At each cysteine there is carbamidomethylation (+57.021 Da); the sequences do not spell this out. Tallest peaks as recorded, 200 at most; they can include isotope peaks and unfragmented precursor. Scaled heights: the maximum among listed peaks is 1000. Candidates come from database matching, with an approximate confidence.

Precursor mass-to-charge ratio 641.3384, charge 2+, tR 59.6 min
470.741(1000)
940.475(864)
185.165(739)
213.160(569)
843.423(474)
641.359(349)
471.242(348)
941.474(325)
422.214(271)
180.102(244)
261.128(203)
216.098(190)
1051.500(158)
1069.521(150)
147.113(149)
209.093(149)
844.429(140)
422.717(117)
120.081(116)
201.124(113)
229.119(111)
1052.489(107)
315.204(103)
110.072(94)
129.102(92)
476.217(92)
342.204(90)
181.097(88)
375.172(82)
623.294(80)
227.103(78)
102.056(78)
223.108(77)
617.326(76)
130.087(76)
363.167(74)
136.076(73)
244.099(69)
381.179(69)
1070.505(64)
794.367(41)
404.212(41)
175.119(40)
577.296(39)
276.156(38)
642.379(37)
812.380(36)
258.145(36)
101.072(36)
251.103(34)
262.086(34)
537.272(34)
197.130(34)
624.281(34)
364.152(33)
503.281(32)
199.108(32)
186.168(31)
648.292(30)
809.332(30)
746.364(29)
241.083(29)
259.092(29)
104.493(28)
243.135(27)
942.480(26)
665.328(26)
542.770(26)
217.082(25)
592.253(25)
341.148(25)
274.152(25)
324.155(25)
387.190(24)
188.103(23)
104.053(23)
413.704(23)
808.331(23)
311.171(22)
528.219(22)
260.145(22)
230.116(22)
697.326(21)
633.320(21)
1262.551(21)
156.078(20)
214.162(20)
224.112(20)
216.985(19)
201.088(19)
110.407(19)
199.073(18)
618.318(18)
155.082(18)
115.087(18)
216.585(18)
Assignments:
470.74: y8++
940.48: y8
185.17: a2
213.16: b2
843.42: y7
471.24: y8++ 13C
941.47: y8 13C
422.21: y7++
1051.50: y9-H2O
1069.52: y9
147.11: y1
209.09: int. EP-H2O
844.43: y7 13C
422.72: y7++ 13C
201.12: int. VE-CO
229.12: int. VE
1052.49: y9-NH3
129.10: y1-H2O
342.20: b3
227.10: int. EP
102.06: immonium E
617.33: y5
130.09: y1-NH3
404.21: y3
276.16: y2
258.15: y2-H2O
101.07: immonium Q
537.27: int. PPENV
503.28: y4
199.11: int. EP-CO
186.17: a2 13C
746.36: y6
942.48: y8 13C2
665.33: int. PPENVQ
341.15: int. PEN
324.16: int. EPP
387.19: y3-NH3
413.70: y7-NH3++
214.16: b2 13C
Proposed peptide: IVEPPENVQEK, probability 0.99
PTMs: none
Molecular formula: C56H92N14O20
Calculated mass: 1280.6612 Da
Mass error: +0.8 ppm
Cleavages seen: 9 of 10
Measured neutral mass: 1280.662 Da
Order taken from the database: I1-V2

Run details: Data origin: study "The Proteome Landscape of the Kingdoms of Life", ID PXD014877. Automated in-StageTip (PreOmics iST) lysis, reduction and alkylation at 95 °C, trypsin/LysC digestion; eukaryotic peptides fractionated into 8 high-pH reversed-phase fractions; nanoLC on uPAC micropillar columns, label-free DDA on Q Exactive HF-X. The sample: organism: Gallus gallus; fraction: high-pH fraction 7. Peptides were produced with trypsin as the protease. MS2 fragmentation method: HCD.